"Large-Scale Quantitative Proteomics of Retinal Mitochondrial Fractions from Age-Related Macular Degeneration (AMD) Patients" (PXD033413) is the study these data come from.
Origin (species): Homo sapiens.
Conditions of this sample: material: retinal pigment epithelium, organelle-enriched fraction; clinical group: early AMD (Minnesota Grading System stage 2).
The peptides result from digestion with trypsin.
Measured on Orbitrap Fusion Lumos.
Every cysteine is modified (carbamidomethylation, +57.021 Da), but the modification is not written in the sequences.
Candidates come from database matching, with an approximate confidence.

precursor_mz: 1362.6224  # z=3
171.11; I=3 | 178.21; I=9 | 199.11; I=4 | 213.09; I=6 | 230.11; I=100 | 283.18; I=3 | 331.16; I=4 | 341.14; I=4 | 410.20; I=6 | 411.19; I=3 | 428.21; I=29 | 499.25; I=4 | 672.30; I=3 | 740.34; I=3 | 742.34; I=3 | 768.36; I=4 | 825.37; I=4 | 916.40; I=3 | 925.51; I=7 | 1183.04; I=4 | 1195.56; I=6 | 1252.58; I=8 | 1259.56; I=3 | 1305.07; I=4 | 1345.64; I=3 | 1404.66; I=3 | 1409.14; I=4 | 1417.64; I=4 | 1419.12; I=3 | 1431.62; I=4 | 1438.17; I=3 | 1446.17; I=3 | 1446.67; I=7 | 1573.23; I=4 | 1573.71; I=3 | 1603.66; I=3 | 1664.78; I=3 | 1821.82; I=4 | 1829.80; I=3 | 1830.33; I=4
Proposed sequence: WQNKDDQGSTVGN(deam)GDQHPLGLDEDLLGPGVAEGEGAPTPN [85%]; alternatively anything else [15%]
Molecular formula: C172H261N49O67 | Mass error: -1.7 ppm | Bonds covered: 11 of 39 | Source protein: Phosphatidylserine synthase 2 (PTDSS2, Q9BVG9) | Position in protein: 448-487 | Observed mass: 4084.845 Da | Order not shown by the fragments: W1-D5, D6-V11, G12-N13, G14-D15, Q16-L26, P28-E32, G33-G35, P39-N40
Fragment matches: 171.11 int(LG) | 199.11 int(PT) | 213.09 y2-NH3 | 230.11 y2 | 331.16 y3 | 410.20 y4-H2O | 411.19 y4-NH3 | 428.21 y4 | 499.25 y5 | 672.30 b5 | 742.34 y8 | 1195.56 y13 | 1252.58 y14 | 1259.56 b11 | 1409.14 b26-NH3++ | 1417.64 b26++ | 1431.62 b13 | 1446.17 b27++ | 1446.67 b27++ M+1 | 1603.66 b15 | 1829.80 b36++